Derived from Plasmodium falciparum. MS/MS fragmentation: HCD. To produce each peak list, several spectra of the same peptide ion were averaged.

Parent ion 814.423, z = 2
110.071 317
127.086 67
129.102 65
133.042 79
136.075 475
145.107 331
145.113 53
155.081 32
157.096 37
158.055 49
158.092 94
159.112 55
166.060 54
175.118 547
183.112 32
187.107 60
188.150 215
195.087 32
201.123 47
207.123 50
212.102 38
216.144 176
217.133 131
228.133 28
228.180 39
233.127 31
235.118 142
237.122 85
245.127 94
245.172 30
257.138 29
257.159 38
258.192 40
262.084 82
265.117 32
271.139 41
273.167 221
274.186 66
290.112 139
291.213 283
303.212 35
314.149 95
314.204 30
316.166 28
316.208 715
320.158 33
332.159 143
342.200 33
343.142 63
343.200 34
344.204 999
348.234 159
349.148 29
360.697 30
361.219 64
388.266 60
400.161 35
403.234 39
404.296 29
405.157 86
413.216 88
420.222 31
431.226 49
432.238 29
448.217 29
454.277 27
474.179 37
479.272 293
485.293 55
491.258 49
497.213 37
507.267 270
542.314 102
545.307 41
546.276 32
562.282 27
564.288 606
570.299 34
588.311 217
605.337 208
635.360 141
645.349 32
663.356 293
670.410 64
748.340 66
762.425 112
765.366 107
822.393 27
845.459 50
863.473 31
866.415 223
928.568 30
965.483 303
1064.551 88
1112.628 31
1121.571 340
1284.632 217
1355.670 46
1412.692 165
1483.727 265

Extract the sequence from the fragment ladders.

The neutral mass of the precursor (m/z 814.423, 2+) is 1626.831 Da.

y ions read from the C-terminal end; the starting point is water plus a proton (19.018):
y1 175.118: +156.100 = R
y2 274.186: +99.068 = V
y3 361.219: +87.033 = S
y5 605.337: +244.118 = possibly F + P, or L/I + M
y 765.366: +160.029 = possibly C + G
y 866.415: +101.049 = T
y 965.483: +99.068 = V
y 1064.551: +99.068 = V
y 1121.571: +57.020 = G
y 1284.632: +163.061 = Y
y 1355.670: +71.038 = A
y 1412.692: +57.022 = G
MH+ - last y ion: 215.15 = A with the terminal +144.10

The b ions, taken from the N-terminus, build up from a proton (1.007):
b1 216.144: +215.137 = A with the terminal +144.10
b2 273.167: +57.023 = G
b3 344.204: +71.037 = A
b4 507.267: +163.063 = Y
b5 564.288: +57.021 = G
b6 663.356: +99.068 = V
b7 762.425: +99.069 = V
b8 863.473: +101.048 = T

That gives (itraq4)-AGAYGVVT[gap 160.029][gap 244.118]SVR; these steps do not settle the rest.

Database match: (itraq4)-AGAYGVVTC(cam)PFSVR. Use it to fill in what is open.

160.029 = C(cam) (calculated 160.031)
244.118 = PF (calculated 244.121)
Calculated mass 1626.831 Da; observed 1626.831 Da.

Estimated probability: 99%
Labelled peaks: 175.118 -> y1 | 274.186 -> y2 | 361.219 -> y3 | 605.337 -> y5 | 765.366 -> y6 | 866.415 -> y7 | 965.483 -> y8 | 1064.551 -> y9 | 1121.571 -> y10 | 1284.632 -> y11 | 1355.670 -> y12 | 1412.692 -> y13 | 216.144 -> b1 | 273.167 -> b2 | 344.204 -> b3 | 507.267 -> b4 | 564.288 -> b5 | 663.356 -> b6 | 762.425 -> b7 | 863.473 -> b8 | 158.092 -> y1-NH3 | 257.159 -> y2-NH3 | 491.258 -> y4-NH3 | 588.311 -> y5-NH3 | 748.340 -> y6-NH3 | 546.276 -> b5-H2O | 645.349 -> b6-H2O | 845.459 -> b8-H2O | 188.150 -> a1 | 245.172 -> a2 | 316.208 -> a3 | 479.272 -> a4 | 635.360 -> a6 | 129.102 -> int. GV-CO | 157.096 -> int. GV | 159.112 -> int. SV-CO | 183.112 -> int. VT-H2O | 187.107 -> int. SV | 201.123 -> int. VT | 217.133 -> int. PF-CO | 245.127 -> int. PF | 262.084 -> int. TC(cam) | 314.149 -> int. PFS-H2O | 320.158 -> int. YGV | 332.159 -> int. PFS | 349.148 -> int. GAYG | 405.157 -> int. C(cam)PF | 431.226 -> int. PFSV | 133.042 -> imm. C(cam) | 136.075 -> imm. Y | 145.107 -> whole tag